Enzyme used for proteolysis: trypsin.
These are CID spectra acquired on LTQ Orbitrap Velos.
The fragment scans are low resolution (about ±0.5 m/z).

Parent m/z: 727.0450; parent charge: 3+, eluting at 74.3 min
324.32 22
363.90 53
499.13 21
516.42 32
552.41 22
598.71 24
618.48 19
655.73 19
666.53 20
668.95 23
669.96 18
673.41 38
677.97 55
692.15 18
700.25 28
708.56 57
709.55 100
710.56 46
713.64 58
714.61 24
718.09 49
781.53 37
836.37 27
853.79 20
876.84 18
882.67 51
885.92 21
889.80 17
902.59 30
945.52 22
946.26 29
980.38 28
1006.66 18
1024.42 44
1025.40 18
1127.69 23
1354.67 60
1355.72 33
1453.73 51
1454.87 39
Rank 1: VGVAFGSYGWSGEGVPILIDR (probable, 90%)
Theoretical neutral mass: 2178.1110 Da
Intensity explained: 48%
Bonds covered: 9 of 20
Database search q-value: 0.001
Neutral mass: 2178.113 Da
Matched peaks:
324.32 22 ?
363.90 53 y6++
499.13 21 ?
516.42 32 y4
552.41 22 ?
598.71 24 ?
618.48 19 b7
655.73 19 ?
666.53 20 ?
668.95 23 b14-H2O++
669.96 18 ?
673.41 38 ?
677.97 55 b14++
692.15 18 ?
700.25 28 y13++
708.56 57 y6-H2O
709.55 100 ?
710.56 46 ?
713.64 58 ?
714.61 24 ?
718.09 49 ?
781.53 37 y14++ or b8
836.37 27 ?
853.79 20 y16++
876.84 18 ?
882.67 51 y8
885.92 21 ?
889.80 17 ?
902.59 30 ?
945.52 22 b19++
946.26 29 ?
980.38 28 ?
1006.66 18 ?
1024.42 44 b10
1025.40 18 b10 isotope
1127.69 23 ?
1354.67 60 b14
1355.72 33 b14 isotope
1453.73 51 b15
1454.87 39 b15 isotope